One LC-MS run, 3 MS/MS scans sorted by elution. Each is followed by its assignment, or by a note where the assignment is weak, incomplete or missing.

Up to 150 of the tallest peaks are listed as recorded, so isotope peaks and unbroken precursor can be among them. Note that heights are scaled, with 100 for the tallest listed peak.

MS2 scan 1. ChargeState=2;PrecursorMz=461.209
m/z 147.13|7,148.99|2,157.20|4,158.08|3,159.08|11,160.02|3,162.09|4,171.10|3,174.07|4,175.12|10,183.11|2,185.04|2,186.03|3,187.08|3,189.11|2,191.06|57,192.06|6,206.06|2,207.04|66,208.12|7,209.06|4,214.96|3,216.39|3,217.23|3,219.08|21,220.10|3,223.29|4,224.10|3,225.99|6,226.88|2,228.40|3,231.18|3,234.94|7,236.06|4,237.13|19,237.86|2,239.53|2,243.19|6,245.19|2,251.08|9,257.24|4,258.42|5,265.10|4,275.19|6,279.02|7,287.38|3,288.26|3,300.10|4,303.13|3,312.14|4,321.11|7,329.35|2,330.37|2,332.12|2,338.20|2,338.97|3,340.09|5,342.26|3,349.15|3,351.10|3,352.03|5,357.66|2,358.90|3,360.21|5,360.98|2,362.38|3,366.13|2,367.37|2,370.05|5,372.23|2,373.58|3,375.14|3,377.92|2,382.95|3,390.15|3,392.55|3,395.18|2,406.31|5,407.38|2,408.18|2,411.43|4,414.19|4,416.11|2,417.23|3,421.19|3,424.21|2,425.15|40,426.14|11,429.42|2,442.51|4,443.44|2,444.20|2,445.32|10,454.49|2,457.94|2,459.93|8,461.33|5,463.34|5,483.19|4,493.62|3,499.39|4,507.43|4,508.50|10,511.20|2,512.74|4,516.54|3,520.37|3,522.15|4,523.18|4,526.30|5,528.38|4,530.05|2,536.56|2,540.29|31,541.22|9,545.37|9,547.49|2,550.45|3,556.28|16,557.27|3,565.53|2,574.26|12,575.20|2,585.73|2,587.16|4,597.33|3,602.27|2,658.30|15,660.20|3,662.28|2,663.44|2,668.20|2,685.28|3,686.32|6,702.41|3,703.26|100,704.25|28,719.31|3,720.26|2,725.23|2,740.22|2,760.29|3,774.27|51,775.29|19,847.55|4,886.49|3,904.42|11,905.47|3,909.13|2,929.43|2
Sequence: FAYDSYR
Reliability: 85%
Chemical formula: C43H56N10O13
Protein: Pyruvate, phosphate dikinase (ppdK, D6GPQ7)
Neutral mass: 920.403 Da
Peaks accounted for: y1 at 175.12 | a2 at 191.06 | b2 at 219.08 | y2 at 338.20 | y3 at 425.15 | y3 iso1 at 426.14 | y4-H2O at 522.15 | y4 at 540.29 | y4 iso1 at 541.22 | y5-H2O at 685.28 | y5 at 703.26 | y5 iso1 at 704.25 | y6 at 774.27 | y6 iso1 at 775.29

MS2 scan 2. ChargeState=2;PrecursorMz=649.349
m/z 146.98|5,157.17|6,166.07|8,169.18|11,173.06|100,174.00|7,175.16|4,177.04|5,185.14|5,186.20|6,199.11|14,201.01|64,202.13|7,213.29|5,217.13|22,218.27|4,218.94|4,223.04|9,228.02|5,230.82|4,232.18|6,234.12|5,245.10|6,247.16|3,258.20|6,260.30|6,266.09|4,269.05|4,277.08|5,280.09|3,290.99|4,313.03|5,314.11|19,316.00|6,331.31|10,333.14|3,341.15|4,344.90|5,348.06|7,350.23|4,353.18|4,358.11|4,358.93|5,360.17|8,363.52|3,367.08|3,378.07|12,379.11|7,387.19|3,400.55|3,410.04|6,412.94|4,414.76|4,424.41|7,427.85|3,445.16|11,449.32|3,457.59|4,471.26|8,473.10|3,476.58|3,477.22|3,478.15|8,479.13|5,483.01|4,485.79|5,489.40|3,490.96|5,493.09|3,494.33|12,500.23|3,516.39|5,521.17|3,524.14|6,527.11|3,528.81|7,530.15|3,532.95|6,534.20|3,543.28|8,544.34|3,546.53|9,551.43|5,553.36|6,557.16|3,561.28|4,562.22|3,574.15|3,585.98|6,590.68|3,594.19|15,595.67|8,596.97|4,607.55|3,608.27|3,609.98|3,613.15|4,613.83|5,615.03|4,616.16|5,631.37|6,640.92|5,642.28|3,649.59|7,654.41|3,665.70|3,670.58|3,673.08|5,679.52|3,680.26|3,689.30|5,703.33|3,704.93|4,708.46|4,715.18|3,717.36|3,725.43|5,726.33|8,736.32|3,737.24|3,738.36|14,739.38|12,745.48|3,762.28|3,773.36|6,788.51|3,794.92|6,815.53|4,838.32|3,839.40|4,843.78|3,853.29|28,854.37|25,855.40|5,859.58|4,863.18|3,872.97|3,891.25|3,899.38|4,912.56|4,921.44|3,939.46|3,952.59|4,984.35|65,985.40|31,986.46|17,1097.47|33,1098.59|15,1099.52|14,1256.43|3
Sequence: SLIMDMLYAIK
Reliability: 95%
Chemical formula: C59H100N12O16S2
Protein: Aspartate racemase (HMPREF0389_01587, D6GTZ7)
Neutral mass: 1296.683 Da
Peaks accounted for: y1 at 146.98 | a2 at 173.06 | b2 at 201.01 | b3 at 314.11 | y3 at 331.31 | b4 at 445.16 | y4-NH3 at 477.22 | y4 at 494.33 | y6 at 738.36 | y7 at 853.29 | y8 at 984.35 | y8 iso1 at 985.40 | y9 at 1097.47 | y9 iso1 at 1098.59

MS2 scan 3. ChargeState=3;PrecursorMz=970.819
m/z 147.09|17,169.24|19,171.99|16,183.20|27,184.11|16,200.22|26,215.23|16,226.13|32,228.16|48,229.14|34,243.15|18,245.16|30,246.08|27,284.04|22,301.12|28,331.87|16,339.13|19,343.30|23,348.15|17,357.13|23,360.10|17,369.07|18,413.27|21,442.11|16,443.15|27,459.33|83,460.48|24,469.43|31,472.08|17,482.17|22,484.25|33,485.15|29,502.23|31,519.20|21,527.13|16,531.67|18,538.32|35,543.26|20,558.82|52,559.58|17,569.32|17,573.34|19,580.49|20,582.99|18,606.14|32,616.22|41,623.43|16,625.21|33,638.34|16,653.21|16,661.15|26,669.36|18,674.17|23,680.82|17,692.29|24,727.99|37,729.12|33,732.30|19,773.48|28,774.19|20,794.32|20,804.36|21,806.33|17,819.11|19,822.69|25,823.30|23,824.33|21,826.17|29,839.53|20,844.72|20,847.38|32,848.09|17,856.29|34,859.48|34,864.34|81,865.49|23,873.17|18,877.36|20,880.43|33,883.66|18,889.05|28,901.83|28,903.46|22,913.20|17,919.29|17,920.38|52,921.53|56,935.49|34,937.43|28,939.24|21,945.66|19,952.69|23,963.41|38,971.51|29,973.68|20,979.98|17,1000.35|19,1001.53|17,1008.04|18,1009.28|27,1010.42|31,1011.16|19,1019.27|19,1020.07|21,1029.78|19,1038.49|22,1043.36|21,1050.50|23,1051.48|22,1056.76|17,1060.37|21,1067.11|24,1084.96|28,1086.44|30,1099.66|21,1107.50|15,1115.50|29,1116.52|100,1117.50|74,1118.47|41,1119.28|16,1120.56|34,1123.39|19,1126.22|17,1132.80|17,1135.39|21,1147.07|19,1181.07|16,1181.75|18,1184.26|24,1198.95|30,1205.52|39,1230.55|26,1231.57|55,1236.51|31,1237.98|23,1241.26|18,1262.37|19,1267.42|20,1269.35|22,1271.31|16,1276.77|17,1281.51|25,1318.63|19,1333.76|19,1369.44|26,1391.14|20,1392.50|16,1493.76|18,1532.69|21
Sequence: GNEISMIFQDPM(ox)TSLNPVFTIGNQIK
Reliability: 60%
Other contenders: GNEISM(ox)IFQDPMTSLNPVFTIGNQIK, 20%
The doubt is over which residue is modified.
Neutral mass: 2909.435 Da
Peaks accounted for, taking the likeliest candidate: y1 at 147.09 | b2 at 171.99 | b3-NH3 at 284.04 | b3 at 301.12 | y4-H2O or b5-NH3 at 484.25 | y4 at 502.23 | y10(2+) at 558.82 | y7 at 773.48 | y8 at 920.38 | y18(2+) at 1010.42 | y10 at 1116.52 | y10 iso1 at 1117.50 | b10 at 1135.39 | y21(2+) or b22(2+) at 1205.52 | y11 at 1230.55 | b23(2+) at 1262.37

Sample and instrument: The sample was taken from Filifactor alocis. Sample conditions: material: cells; medium: fastidious anaerobe agar; time: 3 days; extract: tryptic digest (PreOmics iST). Digestion enzyme: trypsin. Fragmentation by HCD; spectra measured on Orbitrap Fusion. Fragment tolerance: 0.5 m/z.